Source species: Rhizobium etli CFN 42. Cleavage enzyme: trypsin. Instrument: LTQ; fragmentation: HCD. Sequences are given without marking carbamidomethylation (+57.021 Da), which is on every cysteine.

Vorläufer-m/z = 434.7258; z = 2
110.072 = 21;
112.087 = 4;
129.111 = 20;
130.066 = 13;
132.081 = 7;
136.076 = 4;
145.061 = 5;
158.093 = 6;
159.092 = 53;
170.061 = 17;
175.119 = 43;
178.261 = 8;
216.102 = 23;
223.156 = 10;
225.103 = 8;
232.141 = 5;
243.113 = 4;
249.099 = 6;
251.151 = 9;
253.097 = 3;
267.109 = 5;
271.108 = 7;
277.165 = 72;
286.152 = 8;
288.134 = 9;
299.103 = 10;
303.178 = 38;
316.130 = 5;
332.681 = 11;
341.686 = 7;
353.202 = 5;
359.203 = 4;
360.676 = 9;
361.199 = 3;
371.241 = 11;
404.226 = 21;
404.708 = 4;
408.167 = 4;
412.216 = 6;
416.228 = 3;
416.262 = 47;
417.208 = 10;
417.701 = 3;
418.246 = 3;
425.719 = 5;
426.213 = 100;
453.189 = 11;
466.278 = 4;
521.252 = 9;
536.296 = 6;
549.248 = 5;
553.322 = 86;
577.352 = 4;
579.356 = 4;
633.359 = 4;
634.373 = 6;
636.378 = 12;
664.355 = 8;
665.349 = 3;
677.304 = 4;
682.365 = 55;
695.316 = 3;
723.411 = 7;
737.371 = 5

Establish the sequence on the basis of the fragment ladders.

For precursor m/z 434.7258 and charge 2+: neutral mass 867.437 Da.

y ladder (C-terminus first), start = water + proton (19.018):
y1 175.119: +156.101 = R
y2 232.141: +57.022 = G
y3 303.178: +71.037 = A
y4 416.262: +113.084 = L/I
y5 553.322: +137.060 = H
y6 682.365: +129.043 = E
Step from the last y ion to MH+: 186.08 = W

b series | from N-terminus | start H+ (1.007):
b2 316.130: +315.123 = a gap that fits E + W (order open)
b3 453.189: +137.059 = H

So the match is WEHLAGR, and its mass works out to 867.435 Da. Caveat: nothing in these steps tells L from I.

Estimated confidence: 99%
Ion assignments:
y1: 175.119
y2: 232.141
y3: 303.178
y4: 416.262
y5: 553.322
y5^2: 277.165
y6: 682.365
y6^2: 341.686
b2: 316.130
b3: 453.189
y1-NH3: 158.093
y3-NH3: 286.152
y5-NH3: 536.296
y6-H2O: 664.355
y6-H2O^2: 332.681
a2: 288.134
precursor-H2O^2: 425.719
precursor-NH3^2: 426.213
HL-CO internal: 223.156
EH-H2O internal: 249.099
HL internal: 251.151
EH internal: 267.109
imm H: 110.072
imm R-NH3: 112.087
imm W: 159.092